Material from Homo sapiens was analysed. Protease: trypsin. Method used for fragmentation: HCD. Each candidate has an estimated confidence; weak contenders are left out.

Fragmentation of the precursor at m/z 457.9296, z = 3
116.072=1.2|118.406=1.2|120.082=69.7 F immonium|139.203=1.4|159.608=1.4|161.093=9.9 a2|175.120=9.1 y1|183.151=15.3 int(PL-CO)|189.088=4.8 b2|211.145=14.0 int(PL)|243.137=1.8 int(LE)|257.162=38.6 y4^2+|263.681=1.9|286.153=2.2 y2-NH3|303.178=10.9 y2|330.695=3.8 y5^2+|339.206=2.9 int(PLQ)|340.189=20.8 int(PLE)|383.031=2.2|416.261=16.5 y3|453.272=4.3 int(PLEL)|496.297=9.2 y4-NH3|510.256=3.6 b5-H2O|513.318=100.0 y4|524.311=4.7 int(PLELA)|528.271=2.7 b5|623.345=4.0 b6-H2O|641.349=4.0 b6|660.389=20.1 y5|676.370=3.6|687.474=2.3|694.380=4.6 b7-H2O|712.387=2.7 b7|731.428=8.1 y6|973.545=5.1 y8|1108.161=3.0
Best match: TSPLELAFPLQR
Probability correct: 0.99
Other candidates: none close
Elemental formula: C63H102N16O18
Mass error: +8.1 ppm
From protein: Putative C-type lectin-like domain family 1 (CLECL1P, Q8IZS7)
Precursor neutral mass: 1370.767 Da
Residues the ladder does not order: T1-S2, P3-L4